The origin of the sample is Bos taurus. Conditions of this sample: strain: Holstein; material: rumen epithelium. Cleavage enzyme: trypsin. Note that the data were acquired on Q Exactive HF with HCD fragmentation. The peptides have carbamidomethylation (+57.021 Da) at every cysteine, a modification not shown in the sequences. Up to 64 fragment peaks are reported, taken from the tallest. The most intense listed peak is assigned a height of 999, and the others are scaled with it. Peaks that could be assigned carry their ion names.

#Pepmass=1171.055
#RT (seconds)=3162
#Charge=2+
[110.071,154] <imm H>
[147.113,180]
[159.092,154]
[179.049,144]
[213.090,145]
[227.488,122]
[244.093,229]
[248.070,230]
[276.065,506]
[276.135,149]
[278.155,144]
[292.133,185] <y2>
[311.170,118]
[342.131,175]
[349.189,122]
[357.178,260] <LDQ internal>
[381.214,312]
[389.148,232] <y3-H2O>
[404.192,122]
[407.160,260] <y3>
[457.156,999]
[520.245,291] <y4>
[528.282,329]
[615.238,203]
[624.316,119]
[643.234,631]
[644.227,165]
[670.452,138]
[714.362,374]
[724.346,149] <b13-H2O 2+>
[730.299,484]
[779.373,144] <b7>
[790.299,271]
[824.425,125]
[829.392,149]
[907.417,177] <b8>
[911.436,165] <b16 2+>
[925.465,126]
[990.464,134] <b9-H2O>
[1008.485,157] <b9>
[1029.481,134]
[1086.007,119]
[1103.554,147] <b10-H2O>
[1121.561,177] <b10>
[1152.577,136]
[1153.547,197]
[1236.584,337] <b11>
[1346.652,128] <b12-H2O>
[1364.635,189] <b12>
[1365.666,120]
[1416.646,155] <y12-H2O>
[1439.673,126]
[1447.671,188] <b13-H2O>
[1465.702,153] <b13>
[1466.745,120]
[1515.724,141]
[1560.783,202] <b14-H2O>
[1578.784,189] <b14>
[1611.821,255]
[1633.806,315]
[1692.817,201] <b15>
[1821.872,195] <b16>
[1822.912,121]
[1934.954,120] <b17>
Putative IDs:
1. EENVGLHQTLDQTLNELN[+0.9840]CI	very high
PTMs: deamidation on N18
Matched intensity: 35%
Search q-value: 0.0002
Measured neutral mass: 2340.095 Da